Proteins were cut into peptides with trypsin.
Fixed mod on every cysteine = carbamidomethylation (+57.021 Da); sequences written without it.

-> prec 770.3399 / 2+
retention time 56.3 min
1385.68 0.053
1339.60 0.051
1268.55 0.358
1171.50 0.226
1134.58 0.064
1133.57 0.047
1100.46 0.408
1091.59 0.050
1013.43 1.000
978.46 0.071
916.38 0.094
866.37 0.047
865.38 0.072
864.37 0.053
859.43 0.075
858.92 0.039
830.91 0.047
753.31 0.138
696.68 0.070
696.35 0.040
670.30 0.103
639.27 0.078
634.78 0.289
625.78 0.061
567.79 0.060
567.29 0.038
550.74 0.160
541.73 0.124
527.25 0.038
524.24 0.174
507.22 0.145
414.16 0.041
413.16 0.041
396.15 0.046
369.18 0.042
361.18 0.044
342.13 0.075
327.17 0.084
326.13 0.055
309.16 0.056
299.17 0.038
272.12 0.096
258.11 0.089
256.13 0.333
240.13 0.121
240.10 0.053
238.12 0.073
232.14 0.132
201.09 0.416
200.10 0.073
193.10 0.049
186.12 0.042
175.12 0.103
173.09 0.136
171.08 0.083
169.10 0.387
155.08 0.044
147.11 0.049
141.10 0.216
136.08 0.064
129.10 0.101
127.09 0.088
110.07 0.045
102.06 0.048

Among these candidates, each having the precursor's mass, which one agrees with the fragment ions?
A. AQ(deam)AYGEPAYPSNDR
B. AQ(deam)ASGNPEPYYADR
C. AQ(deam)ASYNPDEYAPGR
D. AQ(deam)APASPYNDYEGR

AQ(deam)APASPYNDYEGR, choice D. Matched b and y fragment ions: 7 for A, 9 for B, 8 for C and 20 for D.

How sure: high, 98%
Annotation:
mz,ion
175.12,y1
232.14,y2
361.18,y3
524.24,y4
639.27,y5
753.31,y6
916.38,y7
1013.43,y8
507.22,y8²⁺
1100.46,y9
550.74,y9²⁺
1171.50,y10
1268.55,y11
634.78,y11²⁺
1339.60,y12
670.30,y12²⁺
201.09,b2
272.12,b3
369.18,b4
527.25,b6
541.73,y9-H2O²⁺
625.78,y11-H2O²⁺
173.09,a2
141.10,internal AP-CO
169.10,internal AP
238.12,internal PAS-H2O
240.13,internal APA
256.13,internal PAS
327.17,internal APAS
102.06,Imm-E
136.08,Imm-Y